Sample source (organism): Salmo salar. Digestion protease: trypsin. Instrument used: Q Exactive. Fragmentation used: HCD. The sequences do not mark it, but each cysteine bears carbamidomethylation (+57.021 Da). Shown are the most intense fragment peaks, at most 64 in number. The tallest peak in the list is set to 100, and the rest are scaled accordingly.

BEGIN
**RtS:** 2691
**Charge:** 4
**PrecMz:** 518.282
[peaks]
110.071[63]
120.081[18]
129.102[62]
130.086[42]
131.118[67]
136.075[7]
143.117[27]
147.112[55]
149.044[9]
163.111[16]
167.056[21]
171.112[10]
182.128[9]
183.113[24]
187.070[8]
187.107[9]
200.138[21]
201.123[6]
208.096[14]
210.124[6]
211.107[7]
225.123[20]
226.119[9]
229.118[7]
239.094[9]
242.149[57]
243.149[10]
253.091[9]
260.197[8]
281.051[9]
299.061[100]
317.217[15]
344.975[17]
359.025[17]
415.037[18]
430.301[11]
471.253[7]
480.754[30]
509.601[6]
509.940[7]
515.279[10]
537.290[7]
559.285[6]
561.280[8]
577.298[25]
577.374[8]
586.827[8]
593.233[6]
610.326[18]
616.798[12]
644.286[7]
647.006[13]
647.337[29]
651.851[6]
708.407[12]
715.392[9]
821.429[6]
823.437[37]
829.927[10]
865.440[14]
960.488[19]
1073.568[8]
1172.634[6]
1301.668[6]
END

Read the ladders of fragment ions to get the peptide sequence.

Converting the precursor at m/z 518.282 (4+) to neutral mass gives 2069.099 Da.

Starting from water plus a proton (19.018), the y series reads from the C-terminus:
y1 147.112: +128.094 = K
y2 260.197: +113.085 = L/I
y3 317.217: +57.020 = G
y4 430.301: +113.084 = L/I
y5 577.374: +147.073 = F
y6 708.407: +131.033 = M
y7 823.437: +115.030 = D
y8 960.488: +137.051 = H
y9 1073.568: +113.080 = L/I
y10 1172.634: +99.066 = V
y11 1301.668: +129.034 = E
From the last y ion to the whole peptide (MH+): 768.44 = an unread stretch

Reading, N- to C-terminus: <gap 768.44>EVLHDMFLGLK (unresolved stretches are given as masses). I and L are not distinguished.

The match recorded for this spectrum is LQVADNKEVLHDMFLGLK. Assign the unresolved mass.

768.44 = LQVADNK (calculated 768.413)
Whole peptide: calculated 2069.098 Da, measured 2069.099.

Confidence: very high, 99%
Peak assignments:
immonium H	110.071
immonium F	120.081
y1-H2O	129.102
y1-NH3	130.086
int VA-CO	143.117
y1	147.112
int VA	171.112
int AD	187.070
int EV-CO	201.123
int EV-H2O	211.107
b2-NH3	225.123
int EV	229.118
b2	242.149
int HD	253.091
y2	260.197
y3	317.217
y4	430.301
int NKEV	471.253
y8++	480.754
y13+++	515.279
y9++	537.290
y15+++	577.298
y5	577.374
y10++	586.827
y16+++	610.326
y6	708.407
y12++	715.392
y14-NH3++	821.429
y7	823.437
y14++	829.927
y15++	865.440
y8	960.488
y9	1073.568
y10	1172.634
y11	1301.668